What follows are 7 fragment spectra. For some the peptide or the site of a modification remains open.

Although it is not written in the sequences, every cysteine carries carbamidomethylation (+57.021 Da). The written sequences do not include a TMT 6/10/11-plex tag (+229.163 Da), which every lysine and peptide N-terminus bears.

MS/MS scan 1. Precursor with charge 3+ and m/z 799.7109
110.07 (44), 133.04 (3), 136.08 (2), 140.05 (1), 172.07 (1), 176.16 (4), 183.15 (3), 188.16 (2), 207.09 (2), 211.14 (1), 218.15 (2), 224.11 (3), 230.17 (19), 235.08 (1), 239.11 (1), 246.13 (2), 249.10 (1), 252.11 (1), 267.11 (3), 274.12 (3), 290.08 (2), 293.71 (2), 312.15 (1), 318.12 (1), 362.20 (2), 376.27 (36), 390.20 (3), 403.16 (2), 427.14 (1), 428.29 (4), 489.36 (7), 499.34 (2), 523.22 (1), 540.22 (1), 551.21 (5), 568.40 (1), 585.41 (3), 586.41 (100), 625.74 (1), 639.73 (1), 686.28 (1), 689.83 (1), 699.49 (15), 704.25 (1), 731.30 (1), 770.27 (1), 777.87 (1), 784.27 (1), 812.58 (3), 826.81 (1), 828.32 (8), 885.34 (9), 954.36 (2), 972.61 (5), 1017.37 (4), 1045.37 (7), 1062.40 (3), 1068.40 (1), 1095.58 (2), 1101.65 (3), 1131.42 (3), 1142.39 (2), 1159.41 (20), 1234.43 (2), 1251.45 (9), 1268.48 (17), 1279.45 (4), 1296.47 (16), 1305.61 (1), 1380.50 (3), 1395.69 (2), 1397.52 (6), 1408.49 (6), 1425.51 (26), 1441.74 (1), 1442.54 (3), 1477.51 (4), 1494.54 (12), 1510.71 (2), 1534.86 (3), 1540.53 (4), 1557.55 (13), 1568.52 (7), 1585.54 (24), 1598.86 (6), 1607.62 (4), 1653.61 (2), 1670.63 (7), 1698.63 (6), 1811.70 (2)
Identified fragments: 376.27 [y1 +K], 489.36 [y2 +I], 586.41 [y3 +P], 293.71 [y3 2+], 699.49 [y4 +I], 812.58 [y5 +L], 972.61 [y6 +C], 1101.65 [y7 +E], 390.20 [b1 +C], 828.32 [b4 +CYN(+0.98)], 885.34 [b5 +G], 1045.37 [b6 +C], 1159.41 [b7 +N], 1296.47 [b8 +H], 1425.51 [b9 +E], 1585.54 [b10 +C], 1698.63 [b11 +L], 1811.70 [b12 +I], 568.40 [y3-H2O], 1142.39 [b7-NH3], 1279.45 [b8-NH3], 639.73 [b8-H2O 2+], 1408.49 [b9-NH3], 704.25 [b9-H2O 2+], 1568.52 [b10-NH3], 784.27 [b10-H2O 2+], 362.20 [a1], 1017.37 [a6], 1131.42 [a7], 1268.48 [a8], 1397.52 [a9], 1557.55 [a10], 1670.63 [a11], 183.15 [IP-CO internal], 211.14 [IP internal], 224.11 [NH-CO internal], 239.11 [HE-CO internal], 246.13 [CL-CO internal], 249.10 [HE-H2O internal], 252.11 [NH internal], 267.11 [HE internal], 274.12 [CL internal], 290.08 [EC internal], 403.16 [ECL internal], 427.14 [HEC internal], 540.22 [HECL internal], 110.07 [imm(H)], 133.04 [imm(C(cam))], 136.08 [imm(Y)], 230.17 [cleaved tag]
Match: CCYN(+0.98)GCNHECLIPIK
Chance of being right: 0.98
Not ruled out: n/a
Modifications: deamidation on N4
Bond coverage: 12 of 14
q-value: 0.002

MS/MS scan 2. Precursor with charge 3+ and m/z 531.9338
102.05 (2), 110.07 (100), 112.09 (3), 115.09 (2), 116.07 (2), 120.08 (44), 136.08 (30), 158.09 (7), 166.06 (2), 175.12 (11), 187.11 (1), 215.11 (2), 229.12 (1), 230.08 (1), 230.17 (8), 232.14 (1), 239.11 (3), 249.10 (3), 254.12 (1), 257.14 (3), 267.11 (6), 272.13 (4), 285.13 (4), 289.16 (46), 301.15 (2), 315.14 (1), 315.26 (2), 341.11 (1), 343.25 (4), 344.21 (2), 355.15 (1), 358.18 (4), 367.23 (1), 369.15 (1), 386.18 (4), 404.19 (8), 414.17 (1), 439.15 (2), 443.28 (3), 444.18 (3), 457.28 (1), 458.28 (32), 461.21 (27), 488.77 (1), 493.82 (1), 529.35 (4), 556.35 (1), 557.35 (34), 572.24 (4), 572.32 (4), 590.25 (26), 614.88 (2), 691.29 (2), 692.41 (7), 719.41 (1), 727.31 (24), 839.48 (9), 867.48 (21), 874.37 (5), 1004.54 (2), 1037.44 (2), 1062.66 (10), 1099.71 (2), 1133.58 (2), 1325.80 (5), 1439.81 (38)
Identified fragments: 175.12 [y1 +R], 232.14 [y2 +G], 289.16 [y3 +G], 404.19 [y4 +N(+0.98)], 461.21 [y5 +G], 590.25 [y6 +E], 727.31 [y7 +H], 874.37 [y8 +F], 1037.44 [y9 +Y], 343.25 [b1 +I], 458.28 [b2 +D], 557.35 [b3 +V], 867.48 [b5 +YF], 1004.54 [b6 +H], 1133.58 [b7 +E], 158.09 [y1-NH3], 215.11 [y2-NH3], 272.13 [y3-NH3], 386.18 [y4-H2O], 444.18 [y5-NH3], 572.24 [y6-H2O], 355.15 [y7-H2O 2+], 315.26 [a1], 529.35 [a3], 839.48 [a5], 230.08 [GN(+0.98)G internal], 239.11 [HE-CO internal], 249.10 [HE-H2O internal], 257.14 [FH-CO internal], 267.11 [HE internal], 285.13 [FH internal], 414.17 [FHE internal], 439.15 [HEGN(+0.98) internal], 102.05 [imm(E)], 110.07 [imm(H)], 112.09 [imm(R-NH3)], 120.08 [imm(F)], 136.08 [imm(Y)], 230.17 [cleaved tag]
Match: IDVYFHEGN(+0.98)GGR
Chance of being right: 0.99
Not ruled out: n/a
Modifications: deamidation on N9
Bond coverage: 11 of 11
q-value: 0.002

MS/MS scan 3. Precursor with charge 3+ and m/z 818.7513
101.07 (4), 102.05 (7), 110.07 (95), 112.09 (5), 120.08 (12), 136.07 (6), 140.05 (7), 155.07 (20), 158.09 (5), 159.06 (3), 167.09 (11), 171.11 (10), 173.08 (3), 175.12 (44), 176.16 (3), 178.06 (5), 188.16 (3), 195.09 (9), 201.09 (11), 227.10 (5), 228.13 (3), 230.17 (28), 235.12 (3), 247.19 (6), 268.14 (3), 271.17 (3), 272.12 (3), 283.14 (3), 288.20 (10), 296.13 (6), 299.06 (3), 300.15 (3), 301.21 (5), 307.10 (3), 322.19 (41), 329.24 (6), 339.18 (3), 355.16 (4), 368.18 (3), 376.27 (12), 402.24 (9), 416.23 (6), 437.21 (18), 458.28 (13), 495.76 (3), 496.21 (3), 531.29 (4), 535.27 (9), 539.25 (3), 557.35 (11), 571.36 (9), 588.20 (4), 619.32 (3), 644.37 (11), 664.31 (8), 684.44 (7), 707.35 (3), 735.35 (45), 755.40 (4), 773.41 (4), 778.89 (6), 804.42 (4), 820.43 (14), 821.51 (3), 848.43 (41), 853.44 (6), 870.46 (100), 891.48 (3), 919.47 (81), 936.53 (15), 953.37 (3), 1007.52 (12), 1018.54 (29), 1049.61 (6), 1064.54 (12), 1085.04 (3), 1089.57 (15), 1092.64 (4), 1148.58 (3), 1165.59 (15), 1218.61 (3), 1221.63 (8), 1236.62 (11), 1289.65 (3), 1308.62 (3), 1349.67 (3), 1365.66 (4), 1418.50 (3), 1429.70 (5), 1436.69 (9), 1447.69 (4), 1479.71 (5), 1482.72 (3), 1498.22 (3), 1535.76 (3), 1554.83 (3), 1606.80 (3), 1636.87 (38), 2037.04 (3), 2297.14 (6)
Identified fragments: 175.12 [y1 +R], 288.20 [y2 +L], 402.24 [y3 +N], 531.29 [y4 +E], 644.37 [y5 +L], 773.41 [y6 +E], 870.46 [y7 +P], 1007.52 [y8 +H], 1064.54 [y9 +G], 1165.59 [y10 +T], 1236.62 [y11 +A], 1365.66 [y12 +E], 1436.69 [y13 +A], 1535.76 [y14 +V], 1606.80 [y15 +A], 535.27 [b2 +W(+3.99)D], 664.31 [b3 +E], 735.35 [b4 +A], 848.43 [b5 +I], 919.47 [b6 +A], 1018.54 [b7 +V], 1089.57 [b8 +A], 1218.61 [b9 +E], 1289.65 [b10 +A], 158.09 [y1-NH3], 271.17 [y2-NH3], 755.40 [y6-H2O], 853.44 [y7-NH3], 1148.58 [y10-NH3], 1429.70 [b12-H2O], 707.35 [a4], 820.43 [a5], 891.48 [a6], 167.09 [GH-CO internal], 171.11 [AV internal], 195.09 [GH internal], 201.09 [EA internal], 227.10 [PE internal], 228.13 [NL internal], 235.12 [HP internal], 272.12 [AEA internal], 296.13 [TGH internal], 300.15 [VAE internal], 102.05 [imm(E)], 110.07 [imm(H)], 112.09 [imm(R-NH3)], 230.17 [cleaved tag]
Match: W(+3.99)DEAIAVAEATGHPELENLR
Chance of being right: 0.90
Not ruled out: n/a
Modifications: oxidation to kynurenine on W1
Bond coverage: 18 of 19
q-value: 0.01

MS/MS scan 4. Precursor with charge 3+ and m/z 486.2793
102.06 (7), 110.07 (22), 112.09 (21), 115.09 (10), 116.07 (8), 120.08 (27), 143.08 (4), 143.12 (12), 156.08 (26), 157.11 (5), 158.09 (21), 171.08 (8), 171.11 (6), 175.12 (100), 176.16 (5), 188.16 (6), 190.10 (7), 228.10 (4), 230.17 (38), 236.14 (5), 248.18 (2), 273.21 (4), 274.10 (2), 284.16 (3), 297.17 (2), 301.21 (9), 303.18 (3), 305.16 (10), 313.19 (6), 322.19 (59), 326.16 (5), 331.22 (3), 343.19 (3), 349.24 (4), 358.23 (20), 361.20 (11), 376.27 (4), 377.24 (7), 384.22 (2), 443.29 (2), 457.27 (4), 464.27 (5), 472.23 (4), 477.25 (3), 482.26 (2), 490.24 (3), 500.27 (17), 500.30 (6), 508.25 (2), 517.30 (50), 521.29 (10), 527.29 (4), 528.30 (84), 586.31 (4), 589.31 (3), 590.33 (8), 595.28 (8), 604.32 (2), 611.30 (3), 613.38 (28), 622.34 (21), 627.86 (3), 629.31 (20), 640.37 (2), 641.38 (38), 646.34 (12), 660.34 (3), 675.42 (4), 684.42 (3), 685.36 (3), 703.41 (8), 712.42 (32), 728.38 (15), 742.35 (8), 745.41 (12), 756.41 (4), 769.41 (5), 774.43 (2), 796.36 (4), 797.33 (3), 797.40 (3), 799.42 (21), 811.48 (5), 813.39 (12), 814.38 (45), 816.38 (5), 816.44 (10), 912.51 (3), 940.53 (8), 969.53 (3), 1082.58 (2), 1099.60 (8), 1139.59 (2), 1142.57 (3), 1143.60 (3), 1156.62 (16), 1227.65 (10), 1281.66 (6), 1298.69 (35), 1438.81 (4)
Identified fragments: 175.12 [y1 +R], 331.22 [y2 +R], 517.30 [y3 +W], 646.34 [y4 +E], 745.41 [y5 +V], 816.44 [y6 +A], 1099.60 [y9 +P(+15.99)GI], 1156.62 [y10 +G], 301.21 [b1 +A], 358.23 [b2 +G], 528.30 [b4 +P(+15.99)G], 641.38 [b5 +I], 712.42 [b6 +A], 811.48 [b7 +V], 940.53 [b8 +E], 157.11 [y1-H2O], 158.09 [y1-NH3], 500.27 [y3-NH3], 629.31 [y4-NH3], 728.38 [y5-NH3], 799.42 [y6-NH3], 912.51 [y7-NH3], 969.53 [y8-NH3], 1082.58 [y9-NH3], 1139.59 [y10-NH3], 273.21 [a1], 500.30 [a4], 613.38 [a5], 684.42 [a6], 143.08 [GP(+15.99)-CO internal], 143.12 [GI-CO internal], 171.08 [GP(+15.99) internal], 171.11 [GI internal], 228.10 [GP(+15.99)G internal], 284.16 [P(+15.99)GI internal], 343.19 [WR internal], 472.23 [EWR internal], 102.06 [imm(E)], 112.09 [imm(R-NH3)], 230.17 [cleaved tag]
Match: AGP(+15.99)GIAVEWRR
Chance of being right: 0.75
Not ruled out: n/a

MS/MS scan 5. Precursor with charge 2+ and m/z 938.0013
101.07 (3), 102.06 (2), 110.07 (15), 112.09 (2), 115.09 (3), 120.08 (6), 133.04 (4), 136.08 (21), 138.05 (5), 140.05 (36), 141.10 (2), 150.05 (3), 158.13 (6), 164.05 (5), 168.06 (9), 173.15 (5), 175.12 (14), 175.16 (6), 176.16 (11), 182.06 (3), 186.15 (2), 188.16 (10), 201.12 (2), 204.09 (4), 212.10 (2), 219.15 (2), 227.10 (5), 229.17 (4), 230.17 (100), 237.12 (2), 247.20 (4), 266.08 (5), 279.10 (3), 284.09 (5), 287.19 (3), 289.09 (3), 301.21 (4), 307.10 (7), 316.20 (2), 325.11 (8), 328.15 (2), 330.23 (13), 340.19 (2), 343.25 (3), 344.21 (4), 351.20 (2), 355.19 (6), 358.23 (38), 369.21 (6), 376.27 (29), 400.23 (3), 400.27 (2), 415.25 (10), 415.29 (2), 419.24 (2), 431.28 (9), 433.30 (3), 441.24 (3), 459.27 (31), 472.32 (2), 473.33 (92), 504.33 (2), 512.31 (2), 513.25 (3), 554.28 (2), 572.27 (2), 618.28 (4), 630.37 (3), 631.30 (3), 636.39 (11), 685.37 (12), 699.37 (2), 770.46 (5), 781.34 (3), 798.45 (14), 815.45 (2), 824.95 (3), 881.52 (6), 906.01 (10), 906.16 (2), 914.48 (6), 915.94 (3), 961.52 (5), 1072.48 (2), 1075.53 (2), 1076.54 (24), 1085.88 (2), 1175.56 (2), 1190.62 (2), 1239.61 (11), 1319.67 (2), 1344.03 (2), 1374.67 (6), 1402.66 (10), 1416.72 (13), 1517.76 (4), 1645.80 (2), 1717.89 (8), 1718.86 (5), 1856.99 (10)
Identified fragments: 376.27 [y1 +K], 473.33 [y2 +P], 636.39 [y3 +Y], 914.48 [y5 +DY], 1190.62 [y7 +LY], 1319.67 [y8 +E], 1416.72 [y9 +P], 1517.76 [y10 +T], 358.23 [b1 +Q], 459.27 [b2 +T], 685.37 [b4 +PE], 798.45 [b5 +L], 961.52 [b6 +Y], 1076.54 [b7 +D], 1239.61 [b8 +Y], 1402.66 [b9 +Y], 330.23 [a1], 431.28 [a2], 770.46 [a5], 1374.67 [a9], 227.10 [PE internal], 279.10 [YD internal], 328.15 [TPE internal], 340.19 [PEL internal], 441.24 [TPEL internal], 618.28 [PELYD internal], 781.34 [PELYDY internal], 101.07 [imm(Q)], 102.06 [imm(E)], 136.08 [imm(Y)], 230.17 [cleaved tag]
Match: QTPELYDYYPK
Chance of being right: 0.99
Not ruled out: n/a
Modifications: only the fixed ones
Bond coverage: 10 of 10
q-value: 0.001
Specificity: one end was not made by the enzyme

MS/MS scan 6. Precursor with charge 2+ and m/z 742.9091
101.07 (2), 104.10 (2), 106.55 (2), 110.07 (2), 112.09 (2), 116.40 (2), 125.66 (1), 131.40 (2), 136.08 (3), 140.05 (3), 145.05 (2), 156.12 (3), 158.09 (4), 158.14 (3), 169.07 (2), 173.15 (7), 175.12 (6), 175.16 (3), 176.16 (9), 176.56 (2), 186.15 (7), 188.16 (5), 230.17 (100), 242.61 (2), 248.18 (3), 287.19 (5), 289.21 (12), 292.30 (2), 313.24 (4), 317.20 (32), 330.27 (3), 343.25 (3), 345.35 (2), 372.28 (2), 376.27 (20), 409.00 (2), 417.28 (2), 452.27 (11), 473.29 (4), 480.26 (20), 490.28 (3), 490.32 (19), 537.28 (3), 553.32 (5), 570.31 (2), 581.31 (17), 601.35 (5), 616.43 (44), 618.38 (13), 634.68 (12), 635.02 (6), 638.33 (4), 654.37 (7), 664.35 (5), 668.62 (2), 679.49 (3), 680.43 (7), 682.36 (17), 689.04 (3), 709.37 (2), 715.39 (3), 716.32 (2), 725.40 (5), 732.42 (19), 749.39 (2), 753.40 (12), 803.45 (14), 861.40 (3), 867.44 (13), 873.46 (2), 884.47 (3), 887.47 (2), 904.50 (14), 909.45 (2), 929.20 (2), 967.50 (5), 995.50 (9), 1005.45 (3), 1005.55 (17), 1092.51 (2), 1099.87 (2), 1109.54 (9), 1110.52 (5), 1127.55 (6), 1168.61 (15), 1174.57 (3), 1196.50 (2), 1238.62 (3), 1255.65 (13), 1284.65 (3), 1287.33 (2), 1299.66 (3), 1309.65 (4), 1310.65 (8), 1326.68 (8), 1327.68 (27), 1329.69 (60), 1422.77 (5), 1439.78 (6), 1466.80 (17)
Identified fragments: 376.27 [y1 +K], 490.32 [y2 +N], 618.38 [y3 +Q], 732.42 [y4 +N], 803.45 [y5 +A], 904.50 [y6 +T], 1005.55 [y7 +T], 1168.61 [y8 +Y], 317.20 [b1 +S], 480.26 [b2 +Y], 581.31 [b3 +T], 682.36 [b4 +T], 753.40 [b5 +A], 867.44 [b6 +N], 995.50 [b7 +Q], 1109.54 [b8 +N], 473.29 [y2-NH3], 601.35 [y3-NH3], 715.39 [y4-NH3], 887.47 [y6-NH3], 664.35 [b4-H2O], 1092.51 [b8-NH3], 289.21 [a1], 452.27 [a2], 553.32 [a3], 654.37 [a4], 725.40 [a5], 967.50 [a7], 101.07 [imm(Q)], 136.08 [imm(Y)], 230.17 [cleaved tag]
Match: SYTTANQNK
Chance of being right: 0.99
Not ruled out: n/a
Modifications: only the fixed ones
Bond coverage: 8 of 8
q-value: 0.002
Specificity: one end was not made by the enzyme

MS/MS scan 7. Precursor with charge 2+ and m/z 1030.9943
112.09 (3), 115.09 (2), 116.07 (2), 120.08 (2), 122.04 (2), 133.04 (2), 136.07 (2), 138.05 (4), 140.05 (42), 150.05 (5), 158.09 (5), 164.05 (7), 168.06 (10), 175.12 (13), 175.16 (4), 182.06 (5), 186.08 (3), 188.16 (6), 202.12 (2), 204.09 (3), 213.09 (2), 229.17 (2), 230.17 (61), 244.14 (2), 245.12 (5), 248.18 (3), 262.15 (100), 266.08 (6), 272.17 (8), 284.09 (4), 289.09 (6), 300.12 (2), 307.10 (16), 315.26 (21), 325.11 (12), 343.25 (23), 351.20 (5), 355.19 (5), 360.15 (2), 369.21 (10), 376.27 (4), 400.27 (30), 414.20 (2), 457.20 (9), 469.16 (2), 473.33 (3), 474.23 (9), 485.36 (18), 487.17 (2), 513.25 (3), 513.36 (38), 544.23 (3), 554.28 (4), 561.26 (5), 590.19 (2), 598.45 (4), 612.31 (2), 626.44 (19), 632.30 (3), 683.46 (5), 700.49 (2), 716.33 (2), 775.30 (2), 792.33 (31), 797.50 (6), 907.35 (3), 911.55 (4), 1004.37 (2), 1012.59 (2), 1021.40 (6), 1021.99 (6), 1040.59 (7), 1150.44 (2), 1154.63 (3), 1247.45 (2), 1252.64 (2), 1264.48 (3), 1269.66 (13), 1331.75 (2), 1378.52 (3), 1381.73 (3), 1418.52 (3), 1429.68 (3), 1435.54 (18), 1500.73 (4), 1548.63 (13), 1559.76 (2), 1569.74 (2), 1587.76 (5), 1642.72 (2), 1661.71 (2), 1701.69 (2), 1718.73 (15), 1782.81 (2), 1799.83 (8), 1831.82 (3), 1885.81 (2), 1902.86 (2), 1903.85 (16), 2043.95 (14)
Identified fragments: 175.12 [y1 +R], 262.15 [y2 +S], 474.23 [y4 +PD], 561.26 [y5 +S], 1264.48 [y11], 1378.52 [y12 +N], 1548.63 [y14 +VA], 1661.71 [y15 +L], 1718.73 [y16 +G], 343.25 [b1 +I], 400.27 [b2 +G], 513.36 [b3 +L], 683.46 [b5 +VA], 797.50 [b6 +N], 1500.73 [b12], 1587.76 [b13 +S], 1799.83 [b15 +PD], 158.09 [y1-NH3], 244.14 [y2-H2O], 245.12 [y2-NH3], 360.15 [y3-NH3], 457.20 [y4-NH3], 544.23 [y5-NH3], 1247.45 [y11-NH3], 1569.74 [b13-H2O], 1782.81 [b15-NH3], 315.26 [a1], 485.36 [a3], 1559.76 [a13], 1021.99 [prec-H2O 2+], 213.09 [PD internal], 300.12 [SPD internal], 112.09 [imm(R-NH3)], 133.04 [imm(C(cam))], 230.17 [cleaved tag]
Match: IGLVANQENDCGSPDSR
Chance of being right: 0.75
Not ruled out: n/a

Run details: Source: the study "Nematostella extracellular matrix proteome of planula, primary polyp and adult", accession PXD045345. Organism(s): Nematostella vectensis. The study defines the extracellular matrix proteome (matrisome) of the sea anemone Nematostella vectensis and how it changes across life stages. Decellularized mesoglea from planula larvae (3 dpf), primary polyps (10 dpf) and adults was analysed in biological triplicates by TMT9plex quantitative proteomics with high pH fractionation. Peptides were produced with trypsin as the protease. Instrument used: Q Exactive.